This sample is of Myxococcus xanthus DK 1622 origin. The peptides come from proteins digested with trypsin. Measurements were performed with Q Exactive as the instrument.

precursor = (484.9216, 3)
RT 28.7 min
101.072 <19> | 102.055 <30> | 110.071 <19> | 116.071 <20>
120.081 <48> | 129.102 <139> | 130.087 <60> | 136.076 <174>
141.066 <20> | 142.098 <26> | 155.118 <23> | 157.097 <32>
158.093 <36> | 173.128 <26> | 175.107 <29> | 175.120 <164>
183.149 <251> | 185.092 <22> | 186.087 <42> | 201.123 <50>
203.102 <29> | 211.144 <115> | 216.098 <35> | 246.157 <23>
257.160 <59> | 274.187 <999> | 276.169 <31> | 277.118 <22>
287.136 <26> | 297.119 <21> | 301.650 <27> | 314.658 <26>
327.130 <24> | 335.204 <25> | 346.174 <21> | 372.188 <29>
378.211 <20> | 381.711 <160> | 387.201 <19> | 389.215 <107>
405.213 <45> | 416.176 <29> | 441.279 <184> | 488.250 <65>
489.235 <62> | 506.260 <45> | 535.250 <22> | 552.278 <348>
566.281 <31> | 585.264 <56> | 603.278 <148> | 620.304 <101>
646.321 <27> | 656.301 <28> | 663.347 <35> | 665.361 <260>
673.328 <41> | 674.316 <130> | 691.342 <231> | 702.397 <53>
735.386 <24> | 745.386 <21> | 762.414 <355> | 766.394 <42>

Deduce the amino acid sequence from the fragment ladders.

The uncharged mass of the precursor at m/z 484.9216 (3+) is 1451.743 Da.

y series from the C-terminal end, starting value H2O + H+ (19.018):
y1 175.120: +156.102 = R
y2 274.187: +99.067 = V
y3 389.215: +115.028 = D
y4 552.278: +163.063 = Y
y5 665.361: +113.083 = L/I
y6 762.414: +97.053 = P
End of the y ladder to MH+: 690.34 = an unresolved gap

b-ion ladder, read starting at the N-terminus, from a single proton (1.007):
b2 276.169: +275.162 = tentatively F + K, order unknown
b3 405.213: +129.044 = E
b4 506.260: +101.047 = T
b5 620.304: +114.044 = N
b6 691.342: +71.038 = A

Reading, N- to C-terminus: [275.162]ETNAPLYDVR (unresolved stretches are given as masses). Each L may be isoleucine.

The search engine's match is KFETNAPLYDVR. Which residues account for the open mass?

Gap 275.162 -> KF (275.163)
Its calculated mass is 1451.741 Da, and the precursor gives 1451.743.

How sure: 99%
Peak annotations: 102.055 is Imm-E, 120.081 is Imm-F, 136.076 is Imm-Y, 158.093 is y1-NH3+, 175.120 is y1+, 183.149 is int PL-CO, 186.087 is int NA, 211.144 is int PL, 216.098 is int TN, 257.160 is y2-NH3+, 274.187 is y2+, 276.169 is b2+, 277.118 is int FE, 287.136 is int TNA, 301.650 is b5-H2O++, 346.174 is b6++, 372.188 is y3-NH3+, 381.711 is y6++, 387.201 is b3-H2O+, 389.215 is y3+, 405.213 is b3+, 416.176 is int ETNA, 488.250 is b4-H2O+, 489.235 is b4-NH3+, 506.260 is b4+, 535.250 is y4-NH3+, 552.278 is y4+, 603.278 is b5-NH3+, 620.304 is b5+, 663.347 is a6+, 665.361 is y5+, 673.328 is b6-H2O+, 674.316 is b6-NH3+, 691.342 is b6+, 745.386 is y6-NH3+, 762.414 is y6+